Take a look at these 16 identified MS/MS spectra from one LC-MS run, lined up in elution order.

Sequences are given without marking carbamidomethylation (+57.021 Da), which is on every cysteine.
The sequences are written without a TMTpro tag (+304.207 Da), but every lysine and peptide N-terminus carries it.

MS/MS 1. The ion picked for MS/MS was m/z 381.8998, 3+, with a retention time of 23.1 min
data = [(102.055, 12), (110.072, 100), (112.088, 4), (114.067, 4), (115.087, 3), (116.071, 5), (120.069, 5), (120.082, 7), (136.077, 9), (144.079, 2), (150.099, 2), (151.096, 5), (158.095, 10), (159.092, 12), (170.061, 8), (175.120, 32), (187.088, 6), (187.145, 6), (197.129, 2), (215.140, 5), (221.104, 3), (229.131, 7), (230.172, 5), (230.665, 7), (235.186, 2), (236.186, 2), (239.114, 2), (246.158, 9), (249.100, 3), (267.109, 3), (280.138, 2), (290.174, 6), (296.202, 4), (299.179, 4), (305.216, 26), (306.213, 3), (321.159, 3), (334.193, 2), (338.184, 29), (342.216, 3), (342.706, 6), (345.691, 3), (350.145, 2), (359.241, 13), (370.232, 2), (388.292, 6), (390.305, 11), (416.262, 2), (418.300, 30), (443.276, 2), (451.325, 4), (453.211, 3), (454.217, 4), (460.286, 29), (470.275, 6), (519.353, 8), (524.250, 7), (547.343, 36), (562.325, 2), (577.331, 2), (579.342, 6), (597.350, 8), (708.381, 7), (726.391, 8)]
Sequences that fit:
1. LEHTLAR, probability 0.99
Monoisotopic mass: 1142.6732 Da | Matched intensity: 70% | Protein: Calcium-transporting ATPase type 2C member 1 (Atp2c1, Q80XR2) | Neutral mass: 1142.678 Da
Ions assigned: 175.120 = y1, 246.158 = y2, 359.241 = y3, 460.286 = y4, 597.350 = y5, 299.179 = y5^2, 726.391 = y6, 418.300 = b1, 547.343 = b2, 342.706 = b3^2, 158.095 = y1-17, 229.131 = y2-17, 342.216 = y3-17, 579.342 = y5-18, 290.174 = y5-18^2, 708.381 = y6-18, 390.305 = a1, 519.353 = a2, 187.145 = internal TL-28, 197.129 = internal TL-18, 215.140 = internal TL, 221.104 = internal HT-18, 239.114 = internal HT, 249.100 = internal EH-18, 267.109 = internal EH, 102.055 = imm E, 110.072 = imm H, 112.088 = imm R-17, 305.216 = whole tag

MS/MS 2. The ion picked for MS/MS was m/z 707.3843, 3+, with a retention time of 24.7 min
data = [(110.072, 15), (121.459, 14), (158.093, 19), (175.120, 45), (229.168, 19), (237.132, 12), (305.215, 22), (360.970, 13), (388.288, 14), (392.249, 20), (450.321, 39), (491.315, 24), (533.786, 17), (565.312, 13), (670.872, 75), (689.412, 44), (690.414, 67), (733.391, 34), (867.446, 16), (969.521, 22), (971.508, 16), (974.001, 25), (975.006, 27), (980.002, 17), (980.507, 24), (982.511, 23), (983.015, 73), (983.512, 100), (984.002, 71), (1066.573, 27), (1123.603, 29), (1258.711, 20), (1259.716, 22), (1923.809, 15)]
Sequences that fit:
1. SVSSDSLGPPRPVSTSSR, probability 0.90
Monoisotopic mass: 2119.1194 Da | Matched intensity: 34% | Protein: Calmodulin-regulated spectrin-associated protein 3 (Camsap3, Q80VC9) | Neutral mass: 2119.131 Da
Ions assigned: 175.120 = y1, 733.391 = y7, 670.872 = y13^2, 392.249 = b1, 491.315 = b2, 867.446 = b6, 158.093 = y1-17, 969.521 = y9-17, 1066.573 = y10-17, 533.786 = y10-17^2, 1123.603 = y11-17, 305.215 = whole tag

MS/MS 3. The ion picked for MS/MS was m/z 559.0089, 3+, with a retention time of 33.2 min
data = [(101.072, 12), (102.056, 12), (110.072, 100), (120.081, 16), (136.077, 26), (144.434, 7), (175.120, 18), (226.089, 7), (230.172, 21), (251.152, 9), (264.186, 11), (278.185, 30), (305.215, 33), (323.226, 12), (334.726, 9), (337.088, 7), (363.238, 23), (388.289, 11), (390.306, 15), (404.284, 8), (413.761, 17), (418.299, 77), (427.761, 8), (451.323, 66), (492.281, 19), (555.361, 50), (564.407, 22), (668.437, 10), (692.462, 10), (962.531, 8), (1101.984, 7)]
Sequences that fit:
1. IHLGEEQLK, probability 0.99
Monoisotopic mass: 1673.9962 Da | Matched intensity: 74% | Protein: Protein Shroom2 (Shroom2, A2ALU4) | Neutral mass: 1674.005 Da
Ions assigned: 451.323 = y1, 564.407 = y2, 692.462 = y3, 418.299 = b1, 555.361 = b2, 278.185 = b2^2, 668.437 = b3, 334.726 = b3^2, 363.238 = b4^2, 427.761 = b5^2, 492.281 = b6^2, 390.306 = a1, 251.152 = internal HL, 101.072 = imm Q, 102.056 = imm E, 110.072 = imm H, 305.215 = whole tag

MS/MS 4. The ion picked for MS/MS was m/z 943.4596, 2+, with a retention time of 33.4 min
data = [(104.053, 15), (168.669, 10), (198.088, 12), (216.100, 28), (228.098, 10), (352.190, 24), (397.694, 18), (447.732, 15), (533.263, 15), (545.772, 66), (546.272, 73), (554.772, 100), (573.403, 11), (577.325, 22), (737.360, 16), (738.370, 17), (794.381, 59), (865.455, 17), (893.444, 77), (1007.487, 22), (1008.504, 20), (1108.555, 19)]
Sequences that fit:
1. GSGACGVNTMASSAVVN, probability 0.90
Monoisotopic mass: 1884.8994 Da | Matched intensity: 43% | Protein: Cathepsin F (Ctsf, Q9R013) | Neutral mass: 1884.905 Da
Ions assigned: 577.325 = b4, 737.360 = b5, 794.381 = b6, 893.444 = b7, 1007.487 = b8, 1108.555 = b9, 865.455 = a7, 198.088 = internal SGA-18, 216.100 = internal SGA, 104.053 = imm M

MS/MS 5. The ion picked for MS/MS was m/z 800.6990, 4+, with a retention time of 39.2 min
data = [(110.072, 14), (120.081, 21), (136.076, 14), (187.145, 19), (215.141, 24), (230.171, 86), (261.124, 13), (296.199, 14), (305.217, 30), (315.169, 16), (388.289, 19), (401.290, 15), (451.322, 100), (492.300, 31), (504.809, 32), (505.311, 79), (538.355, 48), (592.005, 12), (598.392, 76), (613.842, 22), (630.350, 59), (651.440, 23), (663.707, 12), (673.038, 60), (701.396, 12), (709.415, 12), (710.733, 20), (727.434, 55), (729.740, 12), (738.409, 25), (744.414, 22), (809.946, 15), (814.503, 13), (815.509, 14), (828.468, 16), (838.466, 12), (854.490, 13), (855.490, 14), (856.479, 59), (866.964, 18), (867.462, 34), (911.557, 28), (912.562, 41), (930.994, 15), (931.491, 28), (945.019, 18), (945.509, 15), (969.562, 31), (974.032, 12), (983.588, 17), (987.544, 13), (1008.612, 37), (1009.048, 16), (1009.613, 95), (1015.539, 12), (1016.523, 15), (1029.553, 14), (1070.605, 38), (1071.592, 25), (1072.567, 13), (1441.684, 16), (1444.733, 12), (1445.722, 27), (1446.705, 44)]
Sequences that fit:
1. KMDQDKDDQITLEEFK, probability 0.99
Monoisotopic mass: 3198.7589 Da | Matched intensity: 40% | Protein: Hippocalcin-like protein 4 (Hpcal4, Q8BGZ1) | Neutral mass: 3198.767 Da
Ions assigned: 451.322 = y1, 598.392 = y2, 727.434 = y3, 856.479 = y4, 969.562 = y5, 1070.605 = y6, 983.588 = b3, 492.300 = b3^2, 613.842 = b5^2, 592.005 = b7^3, 945.019 = b8^2, 630.350 = b8^3, 1009.048 = b9^2, 673.038 = b9^3, 710.733 = b10^3, 744.414 = b11^3, 709.415 = y3-18, 838.466 = y4-18, 120.081 = imm F, 305.217 = whole tag

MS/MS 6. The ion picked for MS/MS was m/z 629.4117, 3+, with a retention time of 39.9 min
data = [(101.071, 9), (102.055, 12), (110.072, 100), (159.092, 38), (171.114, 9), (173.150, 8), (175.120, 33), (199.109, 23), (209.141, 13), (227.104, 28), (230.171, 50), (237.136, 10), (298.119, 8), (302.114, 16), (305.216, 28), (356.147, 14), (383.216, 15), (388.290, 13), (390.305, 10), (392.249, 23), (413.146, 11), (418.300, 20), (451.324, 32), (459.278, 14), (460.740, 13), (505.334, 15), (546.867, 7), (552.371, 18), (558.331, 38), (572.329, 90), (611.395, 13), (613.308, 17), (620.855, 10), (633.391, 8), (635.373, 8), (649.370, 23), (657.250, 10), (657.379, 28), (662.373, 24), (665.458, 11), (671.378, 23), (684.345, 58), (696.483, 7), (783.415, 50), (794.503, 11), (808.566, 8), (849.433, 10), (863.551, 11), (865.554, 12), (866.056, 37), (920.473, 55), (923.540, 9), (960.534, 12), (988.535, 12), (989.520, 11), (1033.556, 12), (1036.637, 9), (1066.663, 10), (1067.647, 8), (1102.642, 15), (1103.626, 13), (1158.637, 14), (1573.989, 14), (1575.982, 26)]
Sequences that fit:
1. LKLEELTK, probability 0.90
Monoisotopic mass: 1885.2070 Da | Matched intensity: 14% | Protein: Transmembrane protein 120A (Tmem120a, Q8C1E7) | Neutral mass: 1885.213 Da
Ions assigned: 451.324 = y1, 552.371 = y2, 665.458 = y3, 794.503 = y4, 923.540 = y5, 1036.637 = y6, 418.300 = b1, 546.867 = b4^2, 611.395 = b5^2, 390.305 = a1, 102.055 = imm E, 305.216 = whole tag

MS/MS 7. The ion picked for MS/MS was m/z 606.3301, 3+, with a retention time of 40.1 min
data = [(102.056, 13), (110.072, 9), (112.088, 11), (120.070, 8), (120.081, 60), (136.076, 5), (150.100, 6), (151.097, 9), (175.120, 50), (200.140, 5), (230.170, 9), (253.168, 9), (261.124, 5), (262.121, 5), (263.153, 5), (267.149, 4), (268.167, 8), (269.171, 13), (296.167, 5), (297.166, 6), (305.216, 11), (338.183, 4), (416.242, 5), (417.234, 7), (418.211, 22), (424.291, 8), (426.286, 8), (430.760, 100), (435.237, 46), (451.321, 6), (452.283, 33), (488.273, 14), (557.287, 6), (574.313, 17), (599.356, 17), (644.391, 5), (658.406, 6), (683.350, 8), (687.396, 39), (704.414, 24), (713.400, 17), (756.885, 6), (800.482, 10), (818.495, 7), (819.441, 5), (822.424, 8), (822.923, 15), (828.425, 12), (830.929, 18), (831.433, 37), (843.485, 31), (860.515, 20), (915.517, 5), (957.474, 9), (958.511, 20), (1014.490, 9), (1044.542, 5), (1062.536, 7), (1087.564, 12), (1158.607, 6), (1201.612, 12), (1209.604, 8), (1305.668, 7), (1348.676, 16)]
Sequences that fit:
1. FFNEDGVIRPYR, probability 0.99
Monoisotopic mass: 1815.9593 Da | Matched intensity: 70% | Protein: Intermembrane lipid transfer protein VPS13A (Vps13a, Q5H8C4) | Neutral mass: 1815.968 Da
Ions assigned: 175.120 = y1, 338.183 = y2, 435.237 = y3, 704.414 = y5, 860.515 = y7, 430.760 = y7^2, 488.273 = y8^2, 683.350 = y11^2, 452.283 = b1, 599.356 = b2, 713.400 = b3, 957.474 = b5, 1014.490 = b6, 418.211 = y3-17, 574.313 = y4-17, 687.396 = y5-17, 843.485 = y7-17, 958.511 = y8-17, 1087.564 = y9-17, 1201.612 = y10-17, 1348.676 = y11-17, 1209.604 = b8-17, 424.291 = a1, 261.124 = internal PY, 262.121 = internal FN, 426.286 = internal GVIR, 102.056 = imm E, 112.088 = imm R-17, 120.081 = imm F, 136.076 = imm Y, 305.216 = whole tag

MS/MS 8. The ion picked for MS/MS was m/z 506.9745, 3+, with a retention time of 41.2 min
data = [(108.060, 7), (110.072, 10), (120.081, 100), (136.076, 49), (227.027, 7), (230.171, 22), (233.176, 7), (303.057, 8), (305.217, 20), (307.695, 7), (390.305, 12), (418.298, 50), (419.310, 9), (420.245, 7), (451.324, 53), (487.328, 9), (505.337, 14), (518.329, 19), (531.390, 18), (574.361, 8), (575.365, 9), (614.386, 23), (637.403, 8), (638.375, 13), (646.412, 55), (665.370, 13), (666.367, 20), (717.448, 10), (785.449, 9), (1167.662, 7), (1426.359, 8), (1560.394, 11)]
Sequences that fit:
1. LLDASTYK, probability 0.99
Monoisotopic mass: 1517.8950 Da | Matched intensity: 49% | Protein: Phosphomevalonate kinase (Pmvk, Q9D1G2) | Neutral mass: 1517.902 Da
Ions assigned: 451.324 = y1, 614.386 = y2, 307.695 = y2^2, 418.298 = b1, 531.390 = b2, 646.412 = b3, 717.448 = b4, 785.449 = y4-17, 390.305 = a1, 136.076 = imm Y, 305.217 = whole tag

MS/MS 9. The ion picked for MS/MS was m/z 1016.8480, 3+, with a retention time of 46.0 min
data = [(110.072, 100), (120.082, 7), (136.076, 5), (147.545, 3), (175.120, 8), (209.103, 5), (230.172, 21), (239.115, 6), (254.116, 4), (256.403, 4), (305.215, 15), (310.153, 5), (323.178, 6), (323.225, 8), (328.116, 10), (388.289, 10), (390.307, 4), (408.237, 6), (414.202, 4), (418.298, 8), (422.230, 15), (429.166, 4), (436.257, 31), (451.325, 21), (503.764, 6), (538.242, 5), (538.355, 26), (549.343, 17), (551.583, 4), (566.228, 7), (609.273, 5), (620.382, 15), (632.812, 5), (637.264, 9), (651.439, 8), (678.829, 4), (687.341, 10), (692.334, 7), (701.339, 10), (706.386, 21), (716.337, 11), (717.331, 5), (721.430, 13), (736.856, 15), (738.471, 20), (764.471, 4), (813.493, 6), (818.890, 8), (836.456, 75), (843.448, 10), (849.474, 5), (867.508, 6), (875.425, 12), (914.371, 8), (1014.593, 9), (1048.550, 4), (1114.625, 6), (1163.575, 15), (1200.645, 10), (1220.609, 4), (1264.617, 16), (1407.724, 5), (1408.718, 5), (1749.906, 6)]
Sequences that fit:
1. MIATDPDDTHAYNVADFESLSK, probability 0.99
Monoisotopic mass: 3047.5043 Da | Matched intensity: 68% | Protein: Collagen alpha-1(XII) chain (Col12a1, Q60847) | Neutral mass: 3047.522 Da
Ions assigned: 451.325 = y1, 538.355 = y2, 651.439 = y3, 738.471 = y4, 867.508 = y5, 1014.593 = y6, 1200.645 = y8, 436.257 = b1, 549.343 = b2, 620.382 = b3, 721.430 = b4, 836.456 = b5, 1048.550 = b7, 1163.575 = b8, 1264.617 = b9, 701.339 = b10^2, 736.856 = b11^2, 875.425 = b13^2, 692.334 = b10-18^2, 209.103 = internal HA, 239.115 = internal TH, 310.153 = internal THA, 328.116 = internal DPD, 429.166 = internal TDPD, 566.228 = internal PDDTH, 637.264 = internal PDDTHA, 110.072 = imm H, 120.082 = imm F, 136.076 = imm Y, 305.215 = whole tag

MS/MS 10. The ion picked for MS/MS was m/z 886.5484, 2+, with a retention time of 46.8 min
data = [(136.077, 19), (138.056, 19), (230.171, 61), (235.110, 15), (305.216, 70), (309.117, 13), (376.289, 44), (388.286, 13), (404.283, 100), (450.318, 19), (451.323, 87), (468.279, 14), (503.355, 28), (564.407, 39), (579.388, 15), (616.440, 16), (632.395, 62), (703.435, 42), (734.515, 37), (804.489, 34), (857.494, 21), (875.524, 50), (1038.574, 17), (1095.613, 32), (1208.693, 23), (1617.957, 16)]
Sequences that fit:
1. VVEATAYGLIK, probability 0.99
Monoisotopic mass: 1771.0741 Da | Matched intensity: 77% | Protein: Mast/stem cell growth factor receptor Kit (Kit, P05532) | Neutral mass: 1771.082 Da
Ions assigned: 451.323 = y1, 564.407 = y2, 734.515 = y4, 404.283 = b1, 503.355 = b2, 632.395 = b3, 703.435 = b4, 804.489 = b5, 875.524 = b6, 1038.574 = b7, 1095.613 = b8, 1208.693 = b9, 376.289 = a1, 235.110 = internal AY, 136.077 = imm Y, 305.216 = whole tag

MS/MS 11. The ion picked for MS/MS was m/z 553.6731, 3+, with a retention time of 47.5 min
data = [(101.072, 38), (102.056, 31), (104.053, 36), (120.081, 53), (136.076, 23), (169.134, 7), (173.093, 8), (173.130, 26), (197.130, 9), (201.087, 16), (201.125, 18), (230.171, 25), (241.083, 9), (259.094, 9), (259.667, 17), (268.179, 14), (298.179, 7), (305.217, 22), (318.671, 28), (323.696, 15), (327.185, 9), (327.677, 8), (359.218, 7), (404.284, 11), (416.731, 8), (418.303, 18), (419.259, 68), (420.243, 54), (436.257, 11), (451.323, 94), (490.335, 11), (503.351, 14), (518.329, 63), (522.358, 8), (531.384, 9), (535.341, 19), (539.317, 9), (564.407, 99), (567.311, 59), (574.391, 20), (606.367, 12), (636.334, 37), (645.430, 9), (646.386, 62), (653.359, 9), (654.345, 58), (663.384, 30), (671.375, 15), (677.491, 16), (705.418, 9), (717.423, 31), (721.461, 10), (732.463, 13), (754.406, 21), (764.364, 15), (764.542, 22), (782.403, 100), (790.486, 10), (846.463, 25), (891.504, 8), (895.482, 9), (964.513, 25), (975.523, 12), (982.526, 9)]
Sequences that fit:
1. DFSQISILK, probability 0.99
Monoisotopic mass: 1657.9900 Da | Matched intensity: 45% | Protein: Late secretory pathway protein AVL9 homolog (Avl9, Q80U56) | Neutral mass: 1657.997 Da
Ions assigned: 451.323 = y1, 564.407 = y2, 677.491 = y3, 420.243 = b1, 567.311 = b2, 654.345 = b3, 782.403 = b4, 895.482 = b5, 982.526 = b6, 636.334 = b3-18, 964.513 = b6-18, 539.317 = a2, 754.406 = a4, 101.072 = imm Q, 120.081 = imm F, 305.217 = whole tag

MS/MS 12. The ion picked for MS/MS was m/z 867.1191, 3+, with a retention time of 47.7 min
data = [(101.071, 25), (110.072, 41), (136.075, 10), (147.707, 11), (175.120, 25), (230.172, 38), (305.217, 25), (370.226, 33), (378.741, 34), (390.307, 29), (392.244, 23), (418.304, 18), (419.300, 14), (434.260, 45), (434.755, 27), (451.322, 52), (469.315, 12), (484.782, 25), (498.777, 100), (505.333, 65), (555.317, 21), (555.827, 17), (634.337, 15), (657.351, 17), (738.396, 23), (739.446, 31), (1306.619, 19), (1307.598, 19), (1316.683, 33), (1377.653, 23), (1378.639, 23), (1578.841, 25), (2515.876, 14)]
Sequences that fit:
1. SLPHQEILAADEVLQESEMR, probability 0.90
Monoisotopic mass: 2598.3284 Da | Matched intensity: 51% | Neutral mass: 2598.335 Da
Ions assigned: 175.120 = y1, 1306.619 = y11, 1377.653 = y12, 392.244 = b1, 505.333 = b2, 739.446 = b4, 370.226 = b4^2, 434.260 = b5^2, 498.777 = b6^2, 555.317 = b7^2, 101.071 = imm Q, 110.072 = imm H, 305.217 = whole tag

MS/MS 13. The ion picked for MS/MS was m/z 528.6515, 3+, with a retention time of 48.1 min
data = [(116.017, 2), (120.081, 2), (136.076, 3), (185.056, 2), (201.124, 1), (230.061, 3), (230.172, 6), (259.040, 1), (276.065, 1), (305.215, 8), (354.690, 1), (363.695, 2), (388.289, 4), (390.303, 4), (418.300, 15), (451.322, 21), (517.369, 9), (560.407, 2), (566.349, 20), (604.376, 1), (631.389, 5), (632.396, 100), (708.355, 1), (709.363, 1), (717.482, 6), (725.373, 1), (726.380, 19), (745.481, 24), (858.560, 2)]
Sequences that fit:
1. LVDIICDK, probability 0.99
Monoisotopic mass: 1582.9250 Da | Matched intensity: 87% | Neutral mass: 1582.933 Da
Ions assigned: 451.322 = y1, 566.349 = y2, 726.380 = y3, 363.695 = y3^2, 418.300 = b1, 517.369 = b2, 632.396 = b3, 745.481 = b4, 858.560 = b5, 354.690 = y3-18^2, 390.303 = a1, 717.482 = a4, 276.065 = internal CD, 305.215 = whole tag

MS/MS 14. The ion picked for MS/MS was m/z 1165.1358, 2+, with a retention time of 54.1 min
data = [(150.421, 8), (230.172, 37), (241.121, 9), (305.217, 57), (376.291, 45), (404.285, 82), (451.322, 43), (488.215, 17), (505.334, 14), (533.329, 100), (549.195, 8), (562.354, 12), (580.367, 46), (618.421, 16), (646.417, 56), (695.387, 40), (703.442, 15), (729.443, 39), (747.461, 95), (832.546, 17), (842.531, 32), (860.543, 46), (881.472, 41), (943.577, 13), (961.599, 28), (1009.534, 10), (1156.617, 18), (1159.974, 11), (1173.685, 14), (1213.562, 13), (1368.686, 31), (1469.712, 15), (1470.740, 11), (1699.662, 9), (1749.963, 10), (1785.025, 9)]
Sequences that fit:
1. VELTITPDFQWDEK, probability 0.99
Monoisotopic mass: 2328.2499 Da | Matched intensity: 87% | Protein: U5 small nuclear ribonucleoprotein 200 kDa helicase (Snrnp200, Q6P4T2) | Neutral mass: 2328.257 Da
Ions assigned: 451.322 = y1, 580.367 = y2, 695.387 = y3, 881.472 = y4, 1009.534 = y5, 1156.617 = y6, 1368.686 = y8, 1469.712 = y9, 404.285 = b1, 533.329 = b2, 646.417 = b3, 747.461 = b4, 860.543 = b5, 961.599 = b6, 1173.685 = b8, 562.354 = y2-18, 729.443 = b4-18, 842.531 = b5-18, 943.577 = b6-18, 376.291 = a1, 505.334 = a2, 618.421 = a3, 832.546 = a5, 488.215 = internal PDFQ, 305.217 = whole tag

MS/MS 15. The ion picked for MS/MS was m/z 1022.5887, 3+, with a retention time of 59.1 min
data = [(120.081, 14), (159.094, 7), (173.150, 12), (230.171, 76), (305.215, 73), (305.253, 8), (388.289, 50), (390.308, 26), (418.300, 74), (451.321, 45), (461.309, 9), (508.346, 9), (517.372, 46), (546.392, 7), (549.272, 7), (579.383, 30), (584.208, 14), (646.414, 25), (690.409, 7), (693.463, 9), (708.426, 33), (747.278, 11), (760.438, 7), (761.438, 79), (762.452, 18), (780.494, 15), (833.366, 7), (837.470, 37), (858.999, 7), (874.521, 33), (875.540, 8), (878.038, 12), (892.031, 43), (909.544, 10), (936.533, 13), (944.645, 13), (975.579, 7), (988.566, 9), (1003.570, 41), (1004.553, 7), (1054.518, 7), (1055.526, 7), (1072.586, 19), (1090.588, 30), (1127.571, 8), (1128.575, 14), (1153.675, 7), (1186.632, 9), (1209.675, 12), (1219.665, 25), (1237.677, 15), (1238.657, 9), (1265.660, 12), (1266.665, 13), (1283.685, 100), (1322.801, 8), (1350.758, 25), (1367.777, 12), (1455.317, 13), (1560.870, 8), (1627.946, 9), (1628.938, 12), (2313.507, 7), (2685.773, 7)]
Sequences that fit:
1. LVEDLESFLKPYSVEEQK, probability 0.99
Monoisotopic mass: 3064.7154 Da | Matched intensity: 69% | Protein: Sodium/potassium-transporting ATPase subunit beta-3 (Atp1b3, P97370) | Neutral mass: 3064.744 Da
Ions assigned: 451.321 = y1, 579.383 = y2, 708.426 = y3, 837.470 = y4, 936.533 = y5, 1186.632 = y7, 1283.685 = y8, 988.566 = y11^2, 418.300 = b1, 517.372 = b2, 646.414 = b3, 761.438 = b4, 874.521 = b5, 1003.570 = b6, 1090.588 = b7, 1237.677 = b8, 1350.758 = b9, 892.031 = b10^2, 690.409 = y3-18, 1265.660 = y8-18, 1266.665 = y8-17, 1072.586 = b7-18, 1219.665 = b8-18, 390.308 = a1, 975.579 = a6, 1209.675 = a8, 546.392 = internal LK, 693.463 = internal FLK, 780.494 = internal SFLK, 120.081 = imm F, 305.215 = whole tag

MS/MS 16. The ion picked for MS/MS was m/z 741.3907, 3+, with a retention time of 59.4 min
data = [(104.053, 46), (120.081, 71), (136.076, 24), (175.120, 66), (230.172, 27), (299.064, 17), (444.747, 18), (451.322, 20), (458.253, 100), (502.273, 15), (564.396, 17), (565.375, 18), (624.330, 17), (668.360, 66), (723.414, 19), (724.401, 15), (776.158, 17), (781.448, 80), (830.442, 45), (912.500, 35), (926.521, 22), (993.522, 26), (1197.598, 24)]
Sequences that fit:
1. AYELMLGFYGIQLEDR, probability 0.90
Monoisotopic mass: 2221.1414 Da | Matched intensity: 52% | Protein: Opioid growth factor receptor (Ogfr, Q99PG2) | Neutral mass: 2221.150 Da
Ions assigned: 175.120 = y1, 830.442 = y7, 1197.598 = y10, 668.360 = b3, 781.448 = b4, 104.053 = imm M, 120.081 = imm F, 136.076 = imm Y

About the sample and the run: The sample material stems from Mus musculus. Experimental condition: material: medial prefrontal cortex. The enzyme used for digestion was trypsin. Acquired on Orbitrap Fusion Lumos.